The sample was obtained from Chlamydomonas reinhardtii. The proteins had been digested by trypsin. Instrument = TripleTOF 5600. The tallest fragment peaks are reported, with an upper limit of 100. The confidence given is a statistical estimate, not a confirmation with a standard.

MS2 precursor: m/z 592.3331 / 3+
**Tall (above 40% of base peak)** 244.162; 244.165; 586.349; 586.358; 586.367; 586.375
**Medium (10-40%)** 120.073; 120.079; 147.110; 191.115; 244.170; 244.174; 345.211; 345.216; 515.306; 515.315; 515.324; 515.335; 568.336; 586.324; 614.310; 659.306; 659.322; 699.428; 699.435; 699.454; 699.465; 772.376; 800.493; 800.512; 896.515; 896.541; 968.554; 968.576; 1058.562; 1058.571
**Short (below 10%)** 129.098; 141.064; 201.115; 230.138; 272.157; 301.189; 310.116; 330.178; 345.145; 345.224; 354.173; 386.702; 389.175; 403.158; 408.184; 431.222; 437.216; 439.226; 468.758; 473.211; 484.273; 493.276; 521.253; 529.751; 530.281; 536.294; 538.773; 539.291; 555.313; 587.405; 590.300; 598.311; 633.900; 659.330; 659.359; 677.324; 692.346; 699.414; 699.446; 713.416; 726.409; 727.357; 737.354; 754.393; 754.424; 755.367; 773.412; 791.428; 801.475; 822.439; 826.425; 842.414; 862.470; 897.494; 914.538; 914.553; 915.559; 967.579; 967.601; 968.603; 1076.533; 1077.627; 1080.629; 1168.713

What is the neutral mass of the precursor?
1773.977 Da; that is (m/z − 1.00728) times 3.

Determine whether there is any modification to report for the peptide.
The answer is no.

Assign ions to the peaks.
147.11 is y1, 244.17 is y2, 345.21 is y3, 515.32 is y5, 586.36 is y6, 699.44 is y7, 800.49 is y8, 914.54 is y9, 590.30 is b6, 677.32 is b7, 1076.53 is b11, 568.34 is y6-H2O, 896.52 is y9-H2O, 897.49 is y9-NH3, 968.55 is y10-NH3, 484.27 is y10-H2O(2+), 1080.63 is y11-H2O, 473.21 is b5-H2O, 659.32 is b7-H2O, 191.12 is a2, 586.32 is prec-H2O(3+), 120.08 is F immonium

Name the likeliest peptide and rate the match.
1) FANGTVSIANTLAGLTPK, confident